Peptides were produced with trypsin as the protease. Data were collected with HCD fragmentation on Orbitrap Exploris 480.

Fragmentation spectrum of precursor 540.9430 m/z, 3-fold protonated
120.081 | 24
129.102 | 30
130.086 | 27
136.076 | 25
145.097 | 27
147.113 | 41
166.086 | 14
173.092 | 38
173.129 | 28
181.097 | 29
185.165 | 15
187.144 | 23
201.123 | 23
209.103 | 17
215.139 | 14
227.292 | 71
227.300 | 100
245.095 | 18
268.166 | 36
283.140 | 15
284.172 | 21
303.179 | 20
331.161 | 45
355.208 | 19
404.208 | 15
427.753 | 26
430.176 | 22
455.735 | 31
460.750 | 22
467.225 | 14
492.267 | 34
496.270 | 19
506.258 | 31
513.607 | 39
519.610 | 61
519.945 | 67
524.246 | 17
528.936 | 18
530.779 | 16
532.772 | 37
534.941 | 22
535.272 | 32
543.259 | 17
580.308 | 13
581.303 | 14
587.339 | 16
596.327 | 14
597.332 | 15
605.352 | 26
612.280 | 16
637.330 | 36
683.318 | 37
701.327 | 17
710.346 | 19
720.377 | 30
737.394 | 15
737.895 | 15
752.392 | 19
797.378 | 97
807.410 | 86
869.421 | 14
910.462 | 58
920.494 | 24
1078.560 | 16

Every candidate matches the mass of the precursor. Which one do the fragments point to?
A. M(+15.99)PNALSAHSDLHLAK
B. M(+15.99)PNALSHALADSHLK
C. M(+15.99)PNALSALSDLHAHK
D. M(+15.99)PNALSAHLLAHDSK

Option: C; peptide: M(+15.99)PNALSALSDLHAHK. Looking at matched b and y ions, we get 11 for A, 8 for B, 19 for C and 12 for D.

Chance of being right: 95%
Assignments: 147.113 -> y1; 284.172 -> y2; 355.208 -> y3; 492.267 -> y4; 605.352 -> y5; 303.179 -> y5 2+; 720.377 -> y6; 807.410 -> y7; 404.208 -> y7 2+; 920.494 -> y8; 460.750 -> y8 2+; 496.270 -> y9 2+; 1078.560 -> y10; 596.327 -> y11 2+; 737.394 -> y14 2+; 245.095 -> b2; 430.176 -> b4; 543.259 -> b5; 701.327 -> b7; 129.102 -> y1-H2O; 130.086 -> y1-NH3; 530.779 -> y10-H2O 2+; 181.097 -> b2-CH4SO; 612.280 -> b6-H2O; 637.330 -> b7-CH4SO; 683.318 -> b7-H2O; 797.378 -> b8-NH3; 519.610 -> parent-CH4SO 3+; 534.941 -> parent-H2O 3+; 535.272 -> parent-NH3 3+; 283.140 -> PNA internal; 519.945 -> parent-CH4SO 3+ isotope; 737.895 -> y14 2+ isotope